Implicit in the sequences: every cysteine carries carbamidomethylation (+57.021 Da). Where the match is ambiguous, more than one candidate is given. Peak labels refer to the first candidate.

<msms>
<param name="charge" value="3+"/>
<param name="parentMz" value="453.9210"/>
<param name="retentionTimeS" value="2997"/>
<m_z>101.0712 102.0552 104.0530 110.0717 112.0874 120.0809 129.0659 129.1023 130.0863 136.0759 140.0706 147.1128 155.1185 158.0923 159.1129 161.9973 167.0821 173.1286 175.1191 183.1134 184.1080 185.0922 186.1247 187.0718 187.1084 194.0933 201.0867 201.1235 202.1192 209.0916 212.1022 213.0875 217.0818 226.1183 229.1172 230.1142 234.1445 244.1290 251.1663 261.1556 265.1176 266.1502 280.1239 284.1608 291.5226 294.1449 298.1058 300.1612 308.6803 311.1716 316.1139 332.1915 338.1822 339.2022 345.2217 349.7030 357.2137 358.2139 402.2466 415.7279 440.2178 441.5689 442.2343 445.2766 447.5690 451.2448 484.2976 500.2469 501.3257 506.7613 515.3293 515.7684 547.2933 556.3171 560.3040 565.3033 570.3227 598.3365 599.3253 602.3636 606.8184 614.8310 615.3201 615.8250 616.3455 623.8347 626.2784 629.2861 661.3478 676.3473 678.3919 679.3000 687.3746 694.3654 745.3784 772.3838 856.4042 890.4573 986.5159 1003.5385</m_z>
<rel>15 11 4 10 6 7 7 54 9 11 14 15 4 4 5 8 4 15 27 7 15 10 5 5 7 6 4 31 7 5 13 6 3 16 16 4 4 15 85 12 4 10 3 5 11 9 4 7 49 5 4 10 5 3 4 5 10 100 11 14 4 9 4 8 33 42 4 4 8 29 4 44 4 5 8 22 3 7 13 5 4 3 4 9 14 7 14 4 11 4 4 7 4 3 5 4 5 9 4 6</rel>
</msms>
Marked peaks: 147.1128 (y1 +K), 261.1556 (y2 +N), 332.1915 (y3 +A), 445.2766 (y4 +L), 560.3040 (y5 +D), 661.3478 (y6 +T), 890.4573 (y8 +TQ), 1003.5385 (y9 +I), 623.8347 (y11^2 +DK), 229.1172 (b2 +ID), 357.2137 (b3 +K), 129.1023 (y1-H2O), 130.0863 (y1-NH3), 244.1290 (y2-NH3), 772.3838 (y7-NH3), 986.5159 (y9-NH3), 614.8310 (y11-H2O^2), 615.3201 (y11-NH3^2), 339.2022 (b3-H2O), 201.1235 (a2), 101.0712 (Q immonium)
ID: IDKITQTDLANK (prob. 99%)
Modified residues: none | Monoisotopic mass: 1358.7405 Da | Error: +0.5 ppm | Share of listed intensity explained: 22% | Source protein: Protein TIC 214 (TIC214, P56785) | Organism: Arabidopsis thaliana | Stretches of unproven order: T5-Q6

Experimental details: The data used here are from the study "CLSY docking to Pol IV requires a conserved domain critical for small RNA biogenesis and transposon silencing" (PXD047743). Taxonomy: Arabidopsis thaliana. Recorded for this sample: material: flowers, immunoprecipitated. Proteins were proteolysed with trypsin. Spectra from Q Exactive.